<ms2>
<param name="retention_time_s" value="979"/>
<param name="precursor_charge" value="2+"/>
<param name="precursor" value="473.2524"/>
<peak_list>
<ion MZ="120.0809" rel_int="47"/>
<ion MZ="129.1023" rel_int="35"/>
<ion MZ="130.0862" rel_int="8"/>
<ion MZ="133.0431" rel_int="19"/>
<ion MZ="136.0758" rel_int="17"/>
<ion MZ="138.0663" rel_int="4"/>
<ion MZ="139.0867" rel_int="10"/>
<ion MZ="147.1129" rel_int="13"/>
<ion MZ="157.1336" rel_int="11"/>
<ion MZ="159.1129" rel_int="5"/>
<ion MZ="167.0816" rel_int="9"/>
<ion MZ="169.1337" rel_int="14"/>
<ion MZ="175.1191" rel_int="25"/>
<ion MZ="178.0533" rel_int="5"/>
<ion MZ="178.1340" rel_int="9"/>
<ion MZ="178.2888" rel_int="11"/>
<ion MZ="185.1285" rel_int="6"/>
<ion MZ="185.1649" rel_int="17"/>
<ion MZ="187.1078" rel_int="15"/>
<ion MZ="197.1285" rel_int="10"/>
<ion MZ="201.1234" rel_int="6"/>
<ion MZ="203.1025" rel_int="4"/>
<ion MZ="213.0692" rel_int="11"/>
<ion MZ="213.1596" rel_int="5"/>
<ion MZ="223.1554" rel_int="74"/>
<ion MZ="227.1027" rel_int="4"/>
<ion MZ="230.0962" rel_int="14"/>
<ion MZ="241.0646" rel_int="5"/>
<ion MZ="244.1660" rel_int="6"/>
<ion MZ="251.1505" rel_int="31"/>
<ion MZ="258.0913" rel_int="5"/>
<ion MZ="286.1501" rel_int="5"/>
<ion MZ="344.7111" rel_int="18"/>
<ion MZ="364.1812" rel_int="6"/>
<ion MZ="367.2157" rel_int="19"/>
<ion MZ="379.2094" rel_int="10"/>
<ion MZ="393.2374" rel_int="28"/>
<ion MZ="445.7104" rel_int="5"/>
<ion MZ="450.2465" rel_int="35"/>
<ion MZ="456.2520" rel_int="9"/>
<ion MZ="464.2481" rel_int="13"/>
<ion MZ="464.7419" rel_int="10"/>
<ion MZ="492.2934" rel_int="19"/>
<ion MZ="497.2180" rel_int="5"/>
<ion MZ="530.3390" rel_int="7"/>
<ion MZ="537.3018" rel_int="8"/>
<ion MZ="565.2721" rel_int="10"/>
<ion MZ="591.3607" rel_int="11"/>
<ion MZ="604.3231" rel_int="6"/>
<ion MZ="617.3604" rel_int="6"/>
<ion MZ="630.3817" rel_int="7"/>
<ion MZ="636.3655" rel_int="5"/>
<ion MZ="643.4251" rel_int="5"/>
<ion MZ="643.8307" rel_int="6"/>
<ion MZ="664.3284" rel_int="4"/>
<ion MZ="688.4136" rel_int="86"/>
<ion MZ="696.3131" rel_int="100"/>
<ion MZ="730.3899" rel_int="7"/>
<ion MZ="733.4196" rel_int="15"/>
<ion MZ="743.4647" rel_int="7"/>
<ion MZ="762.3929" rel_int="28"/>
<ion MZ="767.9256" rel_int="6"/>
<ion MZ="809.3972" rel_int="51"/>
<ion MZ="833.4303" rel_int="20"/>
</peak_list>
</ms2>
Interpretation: C[Carbamidomethyl]PPVIFGR, 0.99
Chemical formula: C43H68N12O10S
Mass error: +0.0 ppm
Matched intensity: 30%
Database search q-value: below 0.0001
Source protein: Calicin (Ccin, Q8CDE2)
Taxon: Mus musculus
Peak assignments: y1 = 175.1191, y3 = 379.2094, y4 = 492.2934, y5 = 591.3607, y6 = 688.4136, y6^2 = 344.7111, y7^2 = 393.2374, b2 = 258.0913, a1 = 133.0431, a2 = 230.0962, parent-H2O^2 = 464.2481, parent-NH3^2 = 464.7419, immonium F = 120.0809

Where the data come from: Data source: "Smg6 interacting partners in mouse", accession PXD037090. Sample from Mus musculus. Enzyme used for proteolysis: trypsin. MS/MS on LTQ Orbitrap Elite, fragmentation by HCD.